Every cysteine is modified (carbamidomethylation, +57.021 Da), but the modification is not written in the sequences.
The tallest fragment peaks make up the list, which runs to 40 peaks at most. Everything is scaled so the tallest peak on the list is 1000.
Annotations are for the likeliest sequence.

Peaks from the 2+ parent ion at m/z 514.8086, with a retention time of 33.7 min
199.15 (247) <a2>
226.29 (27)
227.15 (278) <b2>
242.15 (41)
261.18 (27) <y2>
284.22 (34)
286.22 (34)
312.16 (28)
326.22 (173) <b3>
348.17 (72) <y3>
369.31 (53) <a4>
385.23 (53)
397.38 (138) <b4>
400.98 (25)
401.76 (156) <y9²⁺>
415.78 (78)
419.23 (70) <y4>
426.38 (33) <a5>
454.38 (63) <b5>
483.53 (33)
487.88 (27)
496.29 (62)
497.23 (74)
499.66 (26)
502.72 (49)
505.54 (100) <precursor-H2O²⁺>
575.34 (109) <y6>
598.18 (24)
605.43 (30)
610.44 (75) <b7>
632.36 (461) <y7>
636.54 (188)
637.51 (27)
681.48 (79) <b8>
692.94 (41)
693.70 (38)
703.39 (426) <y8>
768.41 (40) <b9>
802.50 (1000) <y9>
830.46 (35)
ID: LIVAGGVASNK (prob. 0.99)
Theoretical neutral mass: 1027.6026 Da
Error: +0.1 ppm
Cleavages seen: 7 of 10
Source protein: tRNA N6-adenosine threonylcarbamoyltransferase (tsaD, A6QIP6)
Organism: Staphylococcus aureus
Measured neutral mass: 1027.603 Da

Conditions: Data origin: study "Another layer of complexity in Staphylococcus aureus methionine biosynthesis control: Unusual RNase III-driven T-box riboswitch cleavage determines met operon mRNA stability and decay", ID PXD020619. The analysed material came from Staphylococcus aureus subsp. aureus str. Newman. The sample: strain: Newman; material: cells; medium: chemically defined medium without methionine; treatment: methionine addition after methionine deprivation; dose: 10 mM methionine; time: 240 min after methionine addition; method: Orbitrap Elite, label-free. Proteins were digested with trypsin. The method of fragmentation was CID. Fragments were measured at unit resolution, so match them within 0.5 m/z.